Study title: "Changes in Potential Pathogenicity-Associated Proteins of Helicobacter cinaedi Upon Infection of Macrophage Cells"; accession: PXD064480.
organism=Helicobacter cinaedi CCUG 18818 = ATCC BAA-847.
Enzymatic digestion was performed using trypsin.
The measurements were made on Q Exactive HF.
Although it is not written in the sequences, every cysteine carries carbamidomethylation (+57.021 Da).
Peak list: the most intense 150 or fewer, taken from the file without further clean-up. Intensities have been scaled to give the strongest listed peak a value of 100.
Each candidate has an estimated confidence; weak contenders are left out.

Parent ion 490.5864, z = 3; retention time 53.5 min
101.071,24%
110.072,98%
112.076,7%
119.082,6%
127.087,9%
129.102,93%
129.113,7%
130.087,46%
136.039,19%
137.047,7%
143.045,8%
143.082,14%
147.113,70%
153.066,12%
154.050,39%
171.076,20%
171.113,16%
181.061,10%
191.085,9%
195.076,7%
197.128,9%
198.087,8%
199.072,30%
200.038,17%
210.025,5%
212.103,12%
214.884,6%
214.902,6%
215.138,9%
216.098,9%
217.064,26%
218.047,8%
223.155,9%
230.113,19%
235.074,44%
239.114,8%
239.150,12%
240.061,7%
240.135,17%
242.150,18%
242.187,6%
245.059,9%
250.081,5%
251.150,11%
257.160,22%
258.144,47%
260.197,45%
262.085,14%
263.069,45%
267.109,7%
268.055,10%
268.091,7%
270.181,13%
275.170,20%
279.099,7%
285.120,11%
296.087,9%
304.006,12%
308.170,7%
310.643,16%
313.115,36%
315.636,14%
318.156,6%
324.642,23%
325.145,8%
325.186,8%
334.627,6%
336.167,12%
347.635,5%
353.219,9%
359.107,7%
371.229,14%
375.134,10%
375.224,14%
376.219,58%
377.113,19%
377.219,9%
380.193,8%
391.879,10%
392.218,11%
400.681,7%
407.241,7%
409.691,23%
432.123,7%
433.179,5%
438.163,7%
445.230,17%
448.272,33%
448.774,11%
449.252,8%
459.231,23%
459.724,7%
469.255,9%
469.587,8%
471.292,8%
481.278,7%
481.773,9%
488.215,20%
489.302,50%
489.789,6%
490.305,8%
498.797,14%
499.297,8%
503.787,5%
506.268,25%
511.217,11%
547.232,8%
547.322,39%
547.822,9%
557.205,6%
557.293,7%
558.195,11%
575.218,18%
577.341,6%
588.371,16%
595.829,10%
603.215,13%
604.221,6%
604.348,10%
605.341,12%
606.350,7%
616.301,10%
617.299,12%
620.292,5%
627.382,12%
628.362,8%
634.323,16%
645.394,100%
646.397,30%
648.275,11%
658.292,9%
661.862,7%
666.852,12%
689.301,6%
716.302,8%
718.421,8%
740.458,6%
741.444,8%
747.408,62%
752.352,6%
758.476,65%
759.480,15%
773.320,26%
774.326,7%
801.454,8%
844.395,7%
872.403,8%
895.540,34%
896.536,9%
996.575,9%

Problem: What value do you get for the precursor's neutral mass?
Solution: 1468.737 Da, which is the difference m/z − 1.00728 multiplied by 3.

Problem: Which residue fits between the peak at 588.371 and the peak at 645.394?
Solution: Subtraction gives 57.023, which matches the residue mass of glycine (G) (57.021).

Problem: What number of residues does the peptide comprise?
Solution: The peptide has 13 residues.

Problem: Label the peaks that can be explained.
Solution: y1 = 147.113 | y2 = 275.170 | y3 = 376.219 | y5 = 588.371 | y6 = 645.394 | y7 = 758.476 | y8 = 895.540 | y8++ = 448.272 | y9 = 996.575 | y9++ = 498.797 | y10++ = 547.322 | y11++ = 604.348 | y12++ = 661.862 | b2 = 263.069 | b3 = 377.113 | b5 = 575.218 | y1-H2O = 129.102 | y1-NH3 = 130.087 | y2-H2O = 257.160 | y2-NH3 = 258.144 | y4-H2O = 471.292 | y6-H2O = 627.382 | y6-NH3 = 628.362 | y7-H2O = 740.458 | y7-NH3 = 741.444 | y7-NH3++ = 371.229 | y11-NH3++ = 595.829 | b2-CH4SO = 199.072 | b2-H2O = 245.059 | b3-CH4SO = 313.115 | b3-H2O = 359.107 | b5-CH4SO = 511.217 | b5-H2O = 557.205 | b6-CH4SO = 648.275 | b6-H2O++ = 347.635 | b8-NH3++ = 433.179 | a2 = 235.074 | precursor-CH4SO+++ = 469.255 | int. LG = 171.113 | int. LT-H2O = 197.128 | int. NP = 212.103 | int. LT = 215.138 | int. HL-CO = 223.155 | int. TQ = 230.113 | int. TH = 239.114 | int. HL = 251.150 | int. LGV = 270.181 | int. HLG = 308.170 | int. PTH-H2O = 318.156 | int. PTH = 336.167 | int. HLGV = 407.241 | int. PTHL = 449.252 | int. PTHLGV = 605.341 | Q immonium = 101.071 | H immonium = 110.072 | y3 M+1 = 377.219 | y8++ M+1 = 448.774 | precursor-CH4SO+++ M+1 = 469.587 | y9++ M+1 = 499.297 | y10++ M+1 = 547.822 | y6 M+1 = 646.397 | y7 M+1 = 759.480 | y8 M+1 = 896.536

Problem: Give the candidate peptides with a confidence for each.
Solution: {"M(+15.99)DNPTHLGVLTQK": "99%"}

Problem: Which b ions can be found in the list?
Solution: b2, b3 and b5.